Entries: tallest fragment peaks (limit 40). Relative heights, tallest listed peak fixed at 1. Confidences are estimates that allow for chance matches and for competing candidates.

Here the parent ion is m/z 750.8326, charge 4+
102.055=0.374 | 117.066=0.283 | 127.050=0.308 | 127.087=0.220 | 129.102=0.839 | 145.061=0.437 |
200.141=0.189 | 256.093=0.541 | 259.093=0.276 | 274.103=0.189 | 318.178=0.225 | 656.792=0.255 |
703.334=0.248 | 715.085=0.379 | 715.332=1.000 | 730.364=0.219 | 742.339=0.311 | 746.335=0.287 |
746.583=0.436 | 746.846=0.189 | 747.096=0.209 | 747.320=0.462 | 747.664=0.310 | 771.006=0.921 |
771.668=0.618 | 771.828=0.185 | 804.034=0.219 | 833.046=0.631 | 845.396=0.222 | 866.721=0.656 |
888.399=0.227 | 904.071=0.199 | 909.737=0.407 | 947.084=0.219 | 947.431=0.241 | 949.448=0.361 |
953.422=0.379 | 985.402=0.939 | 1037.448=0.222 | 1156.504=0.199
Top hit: GSEETSVAAAKPSEDNDM[Oxidation]KTNSSSQDNGK
Confidence: 90%
Modifications: oxidation on M18 | Backbone bonds with an ion: 11 of 28 | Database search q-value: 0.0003 | Measured neutral mass: 2999.301 Da | Order taken from the database: G1-S2, A9-K11, P12-D17, M18-K19, T20-D26, N27-K29
Fragment annotation:
| m/z | ion |
|---|---|
| 102.055 | immonium E |
| 117.066 | a2 |
| 127.050 | b2-H2O |
| 129.102 | y1-H2O |
| 145.061 | b2 |
| 200.141 | int. AK |
| 256.093 | b3-H2O |
| 259.093 | int. EE |
| 274.103 | b3 |
| 318.178 | y3 |
| 656.792 | y12++ |
| 746.335 | p-H2O++++ |
| 746.583 | p-H2O++++ isotope |
| 747.320 | y21+++ |
| 771.006 | y22+++ |
| 804.034 | y23+++ |
| 833.046 | y24+++ |
| 866.721 | y25+++ |
| 909.737 | y26+++ |
| 985.402 | y18++ |
| 1037.448 | y10 |

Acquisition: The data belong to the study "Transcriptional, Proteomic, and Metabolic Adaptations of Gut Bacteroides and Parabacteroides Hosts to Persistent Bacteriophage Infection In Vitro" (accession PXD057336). Proteins were subjected to digestion with trypsin. For these measurements the instrument was Orbitrap Exploris 480 and fragmentation was done by HCD.